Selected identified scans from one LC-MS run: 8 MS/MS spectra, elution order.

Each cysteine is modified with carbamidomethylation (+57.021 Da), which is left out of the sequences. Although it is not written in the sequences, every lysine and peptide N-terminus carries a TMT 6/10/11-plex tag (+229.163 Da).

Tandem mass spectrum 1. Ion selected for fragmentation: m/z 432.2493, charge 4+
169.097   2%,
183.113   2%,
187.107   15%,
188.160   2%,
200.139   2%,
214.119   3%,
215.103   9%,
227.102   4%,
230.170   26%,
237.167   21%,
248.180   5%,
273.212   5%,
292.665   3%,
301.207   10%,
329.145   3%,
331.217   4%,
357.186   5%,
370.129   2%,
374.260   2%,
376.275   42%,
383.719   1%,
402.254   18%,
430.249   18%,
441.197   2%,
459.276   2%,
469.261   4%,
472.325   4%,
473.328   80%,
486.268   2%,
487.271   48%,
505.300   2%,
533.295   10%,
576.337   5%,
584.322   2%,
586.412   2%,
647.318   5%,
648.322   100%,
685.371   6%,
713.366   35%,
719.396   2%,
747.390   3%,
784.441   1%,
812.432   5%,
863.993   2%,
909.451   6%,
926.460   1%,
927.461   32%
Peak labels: {"473.328": "y2+", "487.271": "b3+", "376.275": "y1+", "713.366": "b5+", "927.461": "b7+", "230.170": "cleaved tag", "237.167": "y2++", "402.254": "a2+", "430.249": "b2+", "187.107": "int(VD-CO)", "301.207": "b1+", "215.103": "int(VD)", "909.451": "b7-H2O+", "685.371": "a5+", "812.432": "b6+", "273.212": "a1+", "227.102": "int(PE)", "469.261": "b3-H2O+", "214.119": "int(VN)", "329.145": "int(DVN)", "441.197": "int(PEVD)", "459.276": "a3+", "586.412": "y3+", "584.322": "b4+", "784.441": "a6+"}
First choice: AEGPEVDVNLPK
Conf.: secure, 99%
Calculated monoisotopic mass: 1724.9714 Da | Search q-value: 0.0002

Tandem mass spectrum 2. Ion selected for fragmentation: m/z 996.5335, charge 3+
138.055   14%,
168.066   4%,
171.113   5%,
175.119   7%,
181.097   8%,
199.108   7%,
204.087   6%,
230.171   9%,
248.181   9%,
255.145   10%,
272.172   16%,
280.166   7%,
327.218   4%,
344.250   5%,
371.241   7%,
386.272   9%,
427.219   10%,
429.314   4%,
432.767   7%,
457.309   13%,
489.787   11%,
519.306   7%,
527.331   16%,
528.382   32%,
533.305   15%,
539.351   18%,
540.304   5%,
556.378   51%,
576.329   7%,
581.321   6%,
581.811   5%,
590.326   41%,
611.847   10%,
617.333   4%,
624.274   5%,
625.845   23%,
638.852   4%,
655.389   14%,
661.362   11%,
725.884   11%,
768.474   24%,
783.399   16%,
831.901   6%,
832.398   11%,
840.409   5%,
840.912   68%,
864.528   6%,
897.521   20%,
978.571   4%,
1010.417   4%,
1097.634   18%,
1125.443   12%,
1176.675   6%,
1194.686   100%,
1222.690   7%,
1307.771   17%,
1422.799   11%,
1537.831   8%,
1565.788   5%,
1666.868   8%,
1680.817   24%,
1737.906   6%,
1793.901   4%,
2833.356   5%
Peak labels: {"1194.686": "y11+", "840.912": "b14++", "556.378": "b3+", "590.326": "b9++", "528.382": "a3+", "768.474": "y7+", "1680.817": "b14+", "625.845": "b10++", "897.521": "y8+", "539.351": "b3-NH3+", "1097.634": "y10+", "1307.771": "y12+", "527.331": "y5+", "272.172": "y2+", "783.399": "b13++", "533.305": "b8++", "655.389": "y6+", "457.309": "b2+", "661.362": "b11++", "489.787": "b7++", "832.398": "b14-NH3++", "725.884": "b12++", "1422.799": "y13+", "255.145": "y2-NH3+", "427.219": "int(DLPT)", "230.171": "cleaved tag", "386.272": "b1+", "1666.868": "y15+", "181.097": "int(PT-H2O)", "1537.831": "y14+", "175.119": "y1+", "199.108": "int(PT)", "371.241": "y3+", "432.767": "b6++", "864.528": "b6+", "1737.906": "y16+", "581.321": "b9-H2O++", "1176.675": "y11-H2O+", "831.901": "b14-H2O++", "540.304": "int(PTVEL)", "581.811": "b9-NH3++", "171.113": "int(AV)", "1565.788": "b13+", "624.274": "int(PPNNSN)", "617.333": "b10-NH3++", "1793.901": "b15+", "978.571": "b7+", "327.218": "b4++", "429.314": "a2+"}
First choice: RAVPPNNSNAAEDDLPTVELQGVVPR
Conf.: secure, 99%
Calculated monoisotopic mass: 2986.5675 Da | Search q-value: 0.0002

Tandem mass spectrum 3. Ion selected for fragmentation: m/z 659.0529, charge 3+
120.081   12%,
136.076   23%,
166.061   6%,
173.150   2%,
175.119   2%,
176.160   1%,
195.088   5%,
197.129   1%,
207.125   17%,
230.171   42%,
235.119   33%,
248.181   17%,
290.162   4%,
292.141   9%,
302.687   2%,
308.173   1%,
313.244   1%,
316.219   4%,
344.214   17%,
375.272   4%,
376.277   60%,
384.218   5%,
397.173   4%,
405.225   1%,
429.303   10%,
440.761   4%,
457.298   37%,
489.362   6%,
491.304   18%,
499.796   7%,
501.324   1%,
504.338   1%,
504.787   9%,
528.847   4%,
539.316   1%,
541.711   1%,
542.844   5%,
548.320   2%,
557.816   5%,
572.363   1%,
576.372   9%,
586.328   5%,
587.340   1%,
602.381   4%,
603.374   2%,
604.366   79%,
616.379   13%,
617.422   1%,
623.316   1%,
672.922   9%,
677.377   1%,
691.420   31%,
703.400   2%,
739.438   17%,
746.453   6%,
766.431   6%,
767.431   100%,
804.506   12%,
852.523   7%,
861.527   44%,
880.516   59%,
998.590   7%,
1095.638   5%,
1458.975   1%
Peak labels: {"767.431": "b4+", "604.366": "b3+", "376.277": "y1+", "880.516": "b5+", "861.527": "y6+", "230.171": "cleaved tag", "457.298": "b2+", "235.119": "int(PH)", "691.420": "y4+", "136.076": "immonium Y", "491.304": "y2+", "207.125": "int(PH-CO)", "739.438": "a4+", "344.214": "b1+", "120.081": "immonium F", "804.506": "y5+", "429.303": "a2+", "292.141": "int(PHG)", "576.372": "a3+", "998.590": "y7+", "499.796": "y7++", "852.523": "a5+", "557.816": "b7++", "586.328": "b8++", "1095.638": "y8+", "195.088": "int(HG)", "316.219": "a1+", "548.320": "y8++", "308.173": "int(HGL)", "677.377": "b10-H2O++", "405.225": "int(LPHG)", "587.340": "b3-NH3+", "539.316": "y8-H2O++"}
First choice: NLFYLPHGLSIDK
Conf.: secure, 99%
Calculated monoisotopic mass: 1974.1344 Da | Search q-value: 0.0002

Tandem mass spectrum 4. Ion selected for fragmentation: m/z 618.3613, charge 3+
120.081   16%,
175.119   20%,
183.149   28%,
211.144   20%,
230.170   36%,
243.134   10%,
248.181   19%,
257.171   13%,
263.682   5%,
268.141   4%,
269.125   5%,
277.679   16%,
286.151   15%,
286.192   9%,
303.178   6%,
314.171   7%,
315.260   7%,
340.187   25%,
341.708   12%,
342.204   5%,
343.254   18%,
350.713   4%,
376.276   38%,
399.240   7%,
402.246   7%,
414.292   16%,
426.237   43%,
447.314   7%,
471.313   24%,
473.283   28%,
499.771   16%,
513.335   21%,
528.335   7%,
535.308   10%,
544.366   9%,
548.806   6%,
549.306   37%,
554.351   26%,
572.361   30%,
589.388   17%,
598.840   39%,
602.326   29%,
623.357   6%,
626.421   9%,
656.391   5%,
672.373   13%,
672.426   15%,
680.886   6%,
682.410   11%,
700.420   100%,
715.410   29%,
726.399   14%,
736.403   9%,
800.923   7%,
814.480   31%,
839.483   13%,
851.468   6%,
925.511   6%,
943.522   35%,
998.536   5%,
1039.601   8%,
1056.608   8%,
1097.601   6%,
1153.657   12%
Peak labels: {"700.420": "b5+", "230.170": "cleaved tag", "943.522": "y8+", "814.480": "y7+", "572.361": "b4+", "715.410": "y6+", "602.326": "y5+", "183.149": "int(PL-CO)", "473.283": "y4+", "554.351": "b4-H2O+", "340.187": "int(PLE)", "471.313": "b3+", "211.144": "int(PL)", "175.119": "y1+", "343.254": "b1+", "414.292": "b2+", "672.426": "a5+", "286.151": "y2-NH3+", "1153.657": "y10+", "682.410": "b5-H2O+", "243.134": "int(LE)", "544.366": "a4+", "1039.601": "b8+", "1056.608": "y9+", "315.260": "a1+", "402.246": "y3+", "314.171": "int(LEA)", "925.511": "y8-H2O+", "303.178": "y2+", "342.204": "int(LEV)"}
First choice: LAGTQPLEVLEAVQR
Conf.: secure, 99%
Calculated monoisotopic mass: 1852.0621 Da | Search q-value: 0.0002

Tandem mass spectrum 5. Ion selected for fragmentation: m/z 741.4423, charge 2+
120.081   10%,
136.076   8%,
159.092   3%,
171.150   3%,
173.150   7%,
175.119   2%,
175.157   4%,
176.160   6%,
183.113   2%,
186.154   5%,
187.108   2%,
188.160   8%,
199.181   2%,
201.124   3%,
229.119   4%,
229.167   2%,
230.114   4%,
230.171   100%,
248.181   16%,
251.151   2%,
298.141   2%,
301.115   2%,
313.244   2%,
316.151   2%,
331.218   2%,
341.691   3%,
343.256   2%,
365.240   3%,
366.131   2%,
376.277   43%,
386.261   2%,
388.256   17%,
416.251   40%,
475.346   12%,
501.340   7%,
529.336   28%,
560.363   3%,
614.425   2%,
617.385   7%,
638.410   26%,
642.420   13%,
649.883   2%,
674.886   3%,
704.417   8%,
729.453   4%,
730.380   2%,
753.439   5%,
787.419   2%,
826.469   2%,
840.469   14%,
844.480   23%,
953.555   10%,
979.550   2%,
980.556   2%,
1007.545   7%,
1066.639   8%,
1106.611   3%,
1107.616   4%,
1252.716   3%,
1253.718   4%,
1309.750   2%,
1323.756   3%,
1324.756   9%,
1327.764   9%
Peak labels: {"230.171": "cleaved tag", "376.277": "y1+", "416.251": "b1+", "529.336": "b2+", "638.410": "y3+", "844.480": "b5+", "388.256": "a1+", "840.469": "y5+", "642.420": "b3+", "475.346": "y2+", "953.555": "y6+", "136.076": "immonium Y", "1066.639": "y7+", "501.340": "a2+", "1007.545": "b6+", "753.439": "y4+", "729.453": "b4+", "1107.616": "b7+ 13C", "201.124": "int(LS)", "1106.611": "b7+", "159.092": "immonium W", "614.425": "a3+", "980.556": "a6+ 13C", "366.131": "int(SDY)", "979.550": "a6+", "298.141": "int(LSD-H2O)", "183.113": "int(LS-H2O)", "826.469": "b5-H2O+", "316.151": "int(LSD)"}
First choice: WLLSDYVK
Conf.: secure, 99%
Calculated monoisotopic mass: 1480.8695 Da | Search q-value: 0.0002

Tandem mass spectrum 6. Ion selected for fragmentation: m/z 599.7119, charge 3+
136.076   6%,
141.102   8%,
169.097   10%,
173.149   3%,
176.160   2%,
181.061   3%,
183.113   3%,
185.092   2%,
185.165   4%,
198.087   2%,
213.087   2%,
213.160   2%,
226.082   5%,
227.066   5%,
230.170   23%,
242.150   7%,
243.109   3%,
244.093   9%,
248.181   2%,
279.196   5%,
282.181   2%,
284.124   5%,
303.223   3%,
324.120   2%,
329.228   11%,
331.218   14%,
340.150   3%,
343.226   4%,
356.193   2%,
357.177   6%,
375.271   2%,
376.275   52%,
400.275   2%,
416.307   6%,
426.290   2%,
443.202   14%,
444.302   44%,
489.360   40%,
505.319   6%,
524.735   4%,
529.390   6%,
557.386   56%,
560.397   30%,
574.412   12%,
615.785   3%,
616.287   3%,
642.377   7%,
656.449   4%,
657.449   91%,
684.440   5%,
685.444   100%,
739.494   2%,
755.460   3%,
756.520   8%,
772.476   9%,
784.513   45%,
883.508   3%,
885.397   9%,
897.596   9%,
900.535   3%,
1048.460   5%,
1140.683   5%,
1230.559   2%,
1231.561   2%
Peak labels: {"685.444": "b4+", "657.449": "y4+", "557.386": "b3+", "376.275": "y1+", "784.513": "b5+", "444.302": "b2+", "489.360": "y2+", "560.397": "y3+", "230.170": "cleaved tag", "331.218": "b1+", "329.228": "y4++", "169.097": "int(PA)", "897.596": "b6+", "244.093": "int(QD)", "772.476": "y5+", "141.102": "int(PA-CO)", "756.520": "a5+", "242.150": "int(LQ)", "416.307": "a2+", "357.177": "int(LQD)", "529.390": "a3+", "1140.683": "b8+", "284.124": "int(DPA)", "185.165": "int(VL-CO)", "900.535": "y6+", "303.223": "a1+", "883.508": "y6-NH3+", "185.092": "int(DP-CO)", "213.087": "int(DP)", "426.290": "b2-H2O+", "213.160": "int(VL)", "282.181": "int(PAL)"}
First choice: TLLQVLQDPALK
Conf.: secure, 99%
Calculated monoisotopic mass: 1796.1177 Da | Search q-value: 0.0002

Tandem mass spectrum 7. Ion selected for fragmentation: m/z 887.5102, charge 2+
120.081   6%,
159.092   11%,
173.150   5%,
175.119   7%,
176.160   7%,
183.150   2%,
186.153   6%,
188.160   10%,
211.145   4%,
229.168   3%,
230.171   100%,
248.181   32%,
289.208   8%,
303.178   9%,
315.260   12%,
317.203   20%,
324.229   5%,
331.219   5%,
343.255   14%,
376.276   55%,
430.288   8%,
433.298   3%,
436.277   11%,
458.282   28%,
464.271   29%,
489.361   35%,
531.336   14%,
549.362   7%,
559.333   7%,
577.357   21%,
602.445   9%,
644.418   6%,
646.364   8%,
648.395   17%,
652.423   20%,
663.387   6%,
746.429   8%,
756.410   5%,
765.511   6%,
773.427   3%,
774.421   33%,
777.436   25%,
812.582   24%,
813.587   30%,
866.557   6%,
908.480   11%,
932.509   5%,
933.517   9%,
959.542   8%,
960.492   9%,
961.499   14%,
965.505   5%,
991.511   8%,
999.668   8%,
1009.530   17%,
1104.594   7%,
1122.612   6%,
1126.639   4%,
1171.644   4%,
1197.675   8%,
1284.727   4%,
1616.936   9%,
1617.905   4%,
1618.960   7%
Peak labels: {"230.171": "cleaved tag", "376.276": "y1+", "489.361": "y2+", "464.271": "b2+", "777.436": "b5+", "577.357": "b3+", "652.423": "y3+", "317.203": "b1+", "648.395": "b4+", "1009.530": "b7+", "908.480": "b6+", "436.277": "a2+", "289.208": "a1+", "1197.675": "y8+", "991.511": "b7-H2O+", "549.362": "a3+", "1104.594": "b8-H2O+", "1122.612": "b8+", "866.557": "y5+", "765.511": "y4+", "120.081": "immonium F", "1126.639": "y7+"}
First choice: SFIAEMTIYIK
Conf.: probable, 90%
Calculated monoisotopic mass: 1773.0152 Da | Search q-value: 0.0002

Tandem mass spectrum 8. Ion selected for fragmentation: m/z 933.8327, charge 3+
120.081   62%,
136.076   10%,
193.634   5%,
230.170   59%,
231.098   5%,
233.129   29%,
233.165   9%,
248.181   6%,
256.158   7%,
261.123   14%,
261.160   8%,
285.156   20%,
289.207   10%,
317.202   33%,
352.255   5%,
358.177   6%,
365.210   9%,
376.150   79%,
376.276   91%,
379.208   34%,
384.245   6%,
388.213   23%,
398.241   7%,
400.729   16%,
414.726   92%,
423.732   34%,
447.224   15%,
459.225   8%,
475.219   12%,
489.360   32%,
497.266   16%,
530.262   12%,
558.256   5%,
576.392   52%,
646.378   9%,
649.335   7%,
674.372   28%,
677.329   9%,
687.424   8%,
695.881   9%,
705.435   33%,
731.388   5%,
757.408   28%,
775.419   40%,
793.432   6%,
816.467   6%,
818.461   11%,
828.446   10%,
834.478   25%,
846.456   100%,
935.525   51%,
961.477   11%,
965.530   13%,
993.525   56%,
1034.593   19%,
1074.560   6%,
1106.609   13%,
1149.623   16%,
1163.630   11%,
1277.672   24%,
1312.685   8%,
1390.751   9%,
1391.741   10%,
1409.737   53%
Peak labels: {"846.456": "b6+", "376.276": "y1+", "376.150": "int(PYD)", "120.081": "immonium F", "230.170": "cleaved tag", "993.525": "b7+", "1409.737": "y10+", "576.392": "y3+", "935.525": "y6+", "775.419": "b5+", "705.435": "y4+", "317.202": "b1+", "489.360": "y2+", "233.129": "int(PY-CO)", "757.408": "b5-H2O+", "674.372": "b4+", "834.478": "y5+", "1277.672": "b10+", "285.156": "int(LGN)", "1034.593": "y7+", "1149.623": "y8+", "261.123": "int(PY)", "965.530": "a7+", "1106.609": "b8+", "530.262": "int(PPYTA)", "475.219": "int(PYDV)", "1163.630": "b9+", "818.461": "a6+", "828.446": "b6-H2O+", "289.207": "a1+", "136.076": "immonium Y", "233.165": "int(FL-CO)", "1390.751": "b11+", "646.378": "a4+", "677.329": "int(PPYTAF)", "1312.685": "y9+", "459.225": "int(PPYT)", "261.160": "int(FL)", "687.424": "y4-H2O+", "398.241": "int(LGNL)", "358.177": "int(PPY)", "816.467": "y5-H2O+", "231.098": "int(TE)"}
First choice: SPPYTAFLGNLPYDVTEESIK
Conf.: secure, 99%
Calculated monoisotopic mass: 2798.4784 Da | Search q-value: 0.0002

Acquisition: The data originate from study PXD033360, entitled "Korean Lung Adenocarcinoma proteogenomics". This sample is of Homo sapiens origin. Cryo-pulverized tissue lysed in 8 M urea, reduced, alkylated, LysC/trypsin digested, TMT 10-plex labelled, high-pH reversed-phase fractionated (24 fractions), nanoLC C18 50 cm, 180 min gradient, Q Exactive DDA HCD. Sample conditions: material: lung tissue; clinical group: never-smoker lung adenocarcinoma without EGFR or ALK alteration; extract: tryptic peptides, high-pH reversed-phase fraction, global proteome; fraction: 1. Proteins were cut into peptides with trypsin. Mass spectrometer: Q Exactive. Fragmentation method: HCD.